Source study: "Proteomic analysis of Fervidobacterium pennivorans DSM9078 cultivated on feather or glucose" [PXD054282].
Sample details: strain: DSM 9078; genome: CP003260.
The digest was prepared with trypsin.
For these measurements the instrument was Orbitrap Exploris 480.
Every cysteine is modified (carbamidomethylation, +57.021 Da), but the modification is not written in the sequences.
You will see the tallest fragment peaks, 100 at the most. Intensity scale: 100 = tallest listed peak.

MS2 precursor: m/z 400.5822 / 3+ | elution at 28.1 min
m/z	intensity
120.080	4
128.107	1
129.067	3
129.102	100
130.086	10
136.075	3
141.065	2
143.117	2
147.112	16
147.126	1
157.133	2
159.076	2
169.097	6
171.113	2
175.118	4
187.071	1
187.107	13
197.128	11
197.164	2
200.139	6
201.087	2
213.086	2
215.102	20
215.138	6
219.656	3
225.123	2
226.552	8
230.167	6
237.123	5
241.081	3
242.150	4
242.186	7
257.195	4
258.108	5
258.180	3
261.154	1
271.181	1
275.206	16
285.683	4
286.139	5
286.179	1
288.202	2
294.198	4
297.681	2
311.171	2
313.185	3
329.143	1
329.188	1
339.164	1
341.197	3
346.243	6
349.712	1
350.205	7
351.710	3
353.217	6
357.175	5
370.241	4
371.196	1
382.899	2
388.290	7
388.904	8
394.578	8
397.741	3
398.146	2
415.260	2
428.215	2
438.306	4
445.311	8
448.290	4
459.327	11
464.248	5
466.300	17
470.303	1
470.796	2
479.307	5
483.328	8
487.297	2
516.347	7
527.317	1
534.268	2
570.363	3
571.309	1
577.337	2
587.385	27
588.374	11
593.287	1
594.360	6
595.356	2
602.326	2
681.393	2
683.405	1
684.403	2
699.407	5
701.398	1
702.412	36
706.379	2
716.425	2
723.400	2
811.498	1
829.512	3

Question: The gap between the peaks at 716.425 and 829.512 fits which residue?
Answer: Observed difference: 113.087. Matching residue: leucine or isoleucine (L/I). Residue mass: 113.084.

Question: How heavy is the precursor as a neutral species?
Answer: First m/z − 1.00728, then × 3: 1198.725 Da.

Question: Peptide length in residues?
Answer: Its length is 10 residues.

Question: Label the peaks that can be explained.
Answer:
- y1 +K, 147.112
- y2 +K, 275.206
- y3 +L, 388.290
- y4 +A, 459.327
- y4 2+, 230.167
- y5 +E, 588.374
- y6 +Q, 716.425
- y7 +I, 829.512
- y7 2+, 415.260
- y8 2+ +K, 479.307
- b9 2+, 527.317
- y1-H2O, 129.102
- y1-NH3, 130.086
- y2-H2O, 257.195
- y2-NH3, 258.180
- y5-H2O, 570.363
- y5-H2O 2+, 285.683
- y6-NH3, 699.407
- y6-H2O 2+, 349.712
- y6-NH3 2+, 350.205
- y7-H2O, 811.498
- y8-H2O 2+, 470.303
- y8-NH3 2+, 470.796
- b2-H2O, 225.123
- b3-H2O, 353.217
- b4-H2O, 466.300
- b5-H2O, 594.360
- b5-H2O 2+, 297.681
- b6-H2O, 723.400
- a2, 215.138
- prec-H2O 3+, 394.578
- internal QEA, 329.143
- internal KIQ, 370.241
- internal LKIQ, 483.328

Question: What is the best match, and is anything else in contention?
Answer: ELKIQEALKK, very high

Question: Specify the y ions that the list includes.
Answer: y1, y2, y3, y4, y5, y6, y7 and y8.

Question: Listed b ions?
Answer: b9.